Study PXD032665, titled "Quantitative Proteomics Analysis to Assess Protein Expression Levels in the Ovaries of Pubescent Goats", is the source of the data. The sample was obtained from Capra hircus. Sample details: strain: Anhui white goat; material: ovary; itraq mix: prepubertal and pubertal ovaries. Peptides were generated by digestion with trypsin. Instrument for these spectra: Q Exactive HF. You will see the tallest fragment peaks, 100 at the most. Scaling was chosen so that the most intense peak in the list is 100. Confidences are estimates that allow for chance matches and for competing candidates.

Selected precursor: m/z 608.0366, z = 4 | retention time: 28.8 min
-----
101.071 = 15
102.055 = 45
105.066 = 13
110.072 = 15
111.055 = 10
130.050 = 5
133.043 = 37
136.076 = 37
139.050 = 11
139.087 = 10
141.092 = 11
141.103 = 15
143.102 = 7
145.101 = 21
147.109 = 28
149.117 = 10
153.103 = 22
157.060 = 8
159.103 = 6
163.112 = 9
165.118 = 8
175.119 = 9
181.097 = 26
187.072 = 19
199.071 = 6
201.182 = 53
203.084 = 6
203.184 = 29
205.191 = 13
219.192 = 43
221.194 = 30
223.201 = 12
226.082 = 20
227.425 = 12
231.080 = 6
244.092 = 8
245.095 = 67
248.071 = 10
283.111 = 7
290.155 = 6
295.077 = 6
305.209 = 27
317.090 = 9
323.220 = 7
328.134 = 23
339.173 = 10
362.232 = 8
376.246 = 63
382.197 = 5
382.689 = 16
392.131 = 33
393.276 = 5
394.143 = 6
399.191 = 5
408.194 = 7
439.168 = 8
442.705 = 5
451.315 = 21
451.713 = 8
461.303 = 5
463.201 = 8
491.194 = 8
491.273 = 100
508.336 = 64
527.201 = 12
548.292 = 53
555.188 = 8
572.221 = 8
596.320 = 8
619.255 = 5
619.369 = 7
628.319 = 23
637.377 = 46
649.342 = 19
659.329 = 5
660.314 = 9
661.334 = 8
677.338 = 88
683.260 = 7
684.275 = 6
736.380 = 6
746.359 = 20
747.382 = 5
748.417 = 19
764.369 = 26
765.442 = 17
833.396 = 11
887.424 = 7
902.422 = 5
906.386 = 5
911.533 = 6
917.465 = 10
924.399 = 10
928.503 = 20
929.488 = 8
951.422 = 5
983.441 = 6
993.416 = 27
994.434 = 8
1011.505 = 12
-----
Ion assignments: 451.32 = y1+; 508.34 = y2+; 637.38 = y3+; 765.44 = y4+; 928.50 = y5+; 660.31 = y8++; 376.25 = b1+; 491.27 = b2+; 548.29 = b3+; 677.34 = b4+; 764.37 = b5+; 924.40 = b6+; 619.37 = y3-H2O+; 748.42 = y4-NH3+; 628.32 = y8-CH4SO++; 659.33 = b4-H2O+; 746.36 = b5-H2O+; 906.39 = b6-H2O+; 993.42 = b7-H2O+; 649.34 = a4+; 392.13 = internal PM[+15.9949]M[+15.9949]; 491.19 = internal VPM[+15.9949]M[+15.9949]; 555.19 = internal PM[+15.9949]M[+15.9949]Y; 101.07 = immonium Q; 102.06 = immonium E; 133.04 = immonium C(cam); 136.08 = immonium Y; 305.21 = whole tag
Candidate: [+304.2054]-ADGESC[+57.0215]SVPM[+15.9949]M[+15.9949]YQEGK[+304.2054]
Conf.: very strong
Mods: an iTRAQ 8-plex tag on the N-terminus, carbamidomethylation on C6, oxidation on M10, oxidation on M11 and an iTRAQ 8-plex tag on K16
Monoisotopic mass: 2428.1170 Da
Precursor mass error: +0.1 ppm
Share of listed intensity explained: 49%
Bonds covered: 12 of 15
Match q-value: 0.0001
Protein: Antithrombin-III (SERPINC1, A0A452E4U5)
Protein positions: 275-290
Residues the ladder does not order: S7-V8, P9-M11